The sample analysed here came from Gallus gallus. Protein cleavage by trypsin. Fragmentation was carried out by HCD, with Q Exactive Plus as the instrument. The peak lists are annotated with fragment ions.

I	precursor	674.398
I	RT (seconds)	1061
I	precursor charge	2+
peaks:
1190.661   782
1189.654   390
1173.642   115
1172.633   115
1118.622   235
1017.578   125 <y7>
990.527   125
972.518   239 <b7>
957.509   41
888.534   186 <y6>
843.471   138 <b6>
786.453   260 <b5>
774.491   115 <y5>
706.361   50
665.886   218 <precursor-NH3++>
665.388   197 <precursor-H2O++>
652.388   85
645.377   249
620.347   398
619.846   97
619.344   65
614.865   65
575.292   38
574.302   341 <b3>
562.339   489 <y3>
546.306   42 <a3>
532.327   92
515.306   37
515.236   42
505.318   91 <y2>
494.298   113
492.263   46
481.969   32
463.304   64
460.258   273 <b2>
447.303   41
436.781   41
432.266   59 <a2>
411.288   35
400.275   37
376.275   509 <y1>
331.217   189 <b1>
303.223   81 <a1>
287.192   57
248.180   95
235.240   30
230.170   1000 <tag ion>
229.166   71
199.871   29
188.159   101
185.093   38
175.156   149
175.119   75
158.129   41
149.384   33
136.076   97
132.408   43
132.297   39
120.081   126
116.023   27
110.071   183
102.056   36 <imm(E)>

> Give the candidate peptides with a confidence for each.
[TMT6plex]-TQ[Deamidated]NVLGEK[TMT6plex] (prob. 0.98)